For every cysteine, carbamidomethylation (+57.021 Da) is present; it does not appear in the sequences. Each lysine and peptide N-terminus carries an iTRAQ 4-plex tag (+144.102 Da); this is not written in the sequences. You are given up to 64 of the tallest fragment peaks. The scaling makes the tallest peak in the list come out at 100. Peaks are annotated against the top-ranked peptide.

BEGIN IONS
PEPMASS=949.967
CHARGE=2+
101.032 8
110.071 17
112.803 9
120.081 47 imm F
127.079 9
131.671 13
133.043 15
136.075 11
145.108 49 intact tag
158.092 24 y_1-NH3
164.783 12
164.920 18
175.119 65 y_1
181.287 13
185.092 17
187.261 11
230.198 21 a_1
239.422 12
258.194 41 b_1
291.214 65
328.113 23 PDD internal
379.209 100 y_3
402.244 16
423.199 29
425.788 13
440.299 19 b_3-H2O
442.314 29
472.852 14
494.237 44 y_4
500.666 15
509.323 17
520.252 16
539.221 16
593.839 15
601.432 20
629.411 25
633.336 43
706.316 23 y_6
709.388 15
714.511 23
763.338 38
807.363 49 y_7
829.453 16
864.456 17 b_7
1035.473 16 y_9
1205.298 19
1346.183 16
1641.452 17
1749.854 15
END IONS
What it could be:
* LLSSGFDIDTPDDFGR, 90%
Mods: only the fixed ones
Chemical formula: C81[13C]3H127N20[15N]O29
Matched intensity: 45%
Cleavages seen: 7 of 15
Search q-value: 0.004
Organism: Mus musculus
Measured neutral mass: 1897.919 Da
Residues the ladder does not order: L2-D7, I8-D9, P11-D12, F14-G15

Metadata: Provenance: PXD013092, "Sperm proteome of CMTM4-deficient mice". The sample was taken from Mus musculus. Experimental condition: material: sperm; itraq mix: Cmtm4 knockout and wild type. Proteins were subjected to digestion with trypsin. Which instrument? Q Exactive.